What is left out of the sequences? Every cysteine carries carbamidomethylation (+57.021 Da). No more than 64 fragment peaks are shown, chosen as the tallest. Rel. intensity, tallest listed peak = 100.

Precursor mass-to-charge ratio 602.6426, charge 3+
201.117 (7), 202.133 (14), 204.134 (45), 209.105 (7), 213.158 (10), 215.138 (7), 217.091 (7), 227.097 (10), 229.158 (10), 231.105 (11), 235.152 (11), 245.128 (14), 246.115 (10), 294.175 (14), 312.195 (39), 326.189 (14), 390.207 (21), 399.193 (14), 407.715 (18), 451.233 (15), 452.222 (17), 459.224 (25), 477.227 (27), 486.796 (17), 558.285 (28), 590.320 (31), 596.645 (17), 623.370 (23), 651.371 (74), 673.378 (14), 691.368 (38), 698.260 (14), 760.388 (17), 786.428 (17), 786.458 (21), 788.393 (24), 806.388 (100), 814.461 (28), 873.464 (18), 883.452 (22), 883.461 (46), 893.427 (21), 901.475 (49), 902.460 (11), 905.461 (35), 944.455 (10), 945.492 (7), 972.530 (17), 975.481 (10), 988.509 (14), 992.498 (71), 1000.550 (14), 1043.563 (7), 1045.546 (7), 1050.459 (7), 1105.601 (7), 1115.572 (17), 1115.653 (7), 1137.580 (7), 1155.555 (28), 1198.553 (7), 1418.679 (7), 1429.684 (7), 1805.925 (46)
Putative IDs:
#1 HRIPFYSVDTISADGK: secure
Mods: none
Matched intensity: 60%
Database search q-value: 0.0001
Residues whose order the peaks leave open: H1-F5, S12-D14, G15-K16
Annotation: y2 at 204.134, y5 at 477.227, y6 at 590.320, y7 at 691.368, y8 at 806.388, y9 at 905.461, y10 at 992.498, y11 at 1155.555, b5 at 651.371, b5(2+) at 326.189, b6(2+) at 407.715, b7 at 901.475, b7(2+) at 451.233, b8 at 1000.550, b9 at 1115.572, b9(2+) at 558.285, y5-18 at 459.224, y8-18 at 788.393, y10-17 at 975.481, b7-18 at 883.461, precursor-18(3+) at 596.645, precursor at 1805.925, internal TI at 215.138, internal PF at 245.128

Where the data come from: Derived from Oncorhynchus mykiss. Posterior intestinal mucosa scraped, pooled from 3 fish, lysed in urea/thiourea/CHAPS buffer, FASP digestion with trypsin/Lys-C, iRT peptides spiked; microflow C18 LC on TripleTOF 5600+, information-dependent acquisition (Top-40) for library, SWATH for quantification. The sample: material: posterior intestinal mucosa; treatment: Yersinia ruckeri biotype 1 (CSF007-82) bath exposure; time: 3 days post exposure; extract: FASP tryptic digest. Digestion: trypsin. The instrument used was TripleTOF 5600.